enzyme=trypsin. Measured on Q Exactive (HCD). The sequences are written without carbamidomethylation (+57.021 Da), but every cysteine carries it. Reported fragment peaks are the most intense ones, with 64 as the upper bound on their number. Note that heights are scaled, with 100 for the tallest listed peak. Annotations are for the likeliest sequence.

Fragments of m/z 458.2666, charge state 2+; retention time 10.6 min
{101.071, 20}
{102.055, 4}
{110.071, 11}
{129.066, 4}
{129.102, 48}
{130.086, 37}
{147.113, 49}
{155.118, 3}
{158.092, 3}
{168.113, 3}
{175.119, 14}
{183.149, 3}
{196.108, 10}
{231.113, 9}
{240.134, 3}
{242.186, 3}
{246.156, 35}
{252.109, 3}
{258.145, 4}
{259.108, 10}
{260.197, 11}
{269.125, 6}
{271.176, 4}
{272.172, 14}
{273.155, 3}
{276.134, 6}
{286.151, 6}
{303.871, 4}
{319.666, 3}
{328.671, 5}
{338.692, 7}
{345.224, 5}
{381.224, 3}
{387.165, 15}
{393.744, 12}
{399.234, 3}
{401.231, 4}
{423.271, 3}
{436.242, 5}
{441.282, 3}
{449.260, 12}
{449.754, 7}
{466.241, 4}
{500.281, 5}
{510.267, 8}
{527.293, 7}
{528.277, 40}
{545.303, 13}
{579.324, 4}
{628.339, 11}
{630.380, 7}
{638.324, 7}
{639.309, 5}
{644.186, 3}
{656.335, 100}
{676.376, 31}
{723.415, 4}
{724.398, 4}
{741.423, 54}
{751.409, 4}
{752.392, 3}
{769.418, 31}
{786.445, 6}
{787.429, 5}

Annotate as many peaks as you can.
b5 = 656.335, a6 = 741.423, y1 = 147.113, y1-H2O = 129.102, b4 = 528.277, y1-NH3 = 130.086, b6 = 769.418, immonium Q = 101.071, y6²⁺ = 393.744, precursor-H2O²⁺ = 449.260, a5 = 628.339, y2 = 260.197, b4-H2O = 510.267, precursor-NH3²⁺ = 449.754, b5-H2O = 638.324, y5 = 630.380, internal RLEQ = 527.293, b2 = 286.151, b2-NH3 = 269.125, b5-NH3 = 639.309, b5²⁺ = 328.671, a4 = 500.281, a1 = 102.055, b6-H2O = 751.409, y2-H2O = 242.186, b5-H2O²⁺ = 319.666, b3 = 399.234, b3-H2O = 381.224, b6-NH3 = 752.392

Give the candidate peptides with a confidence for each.
ERLEQIK 0.99

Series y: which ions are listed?
y1, y2, y5 and y6.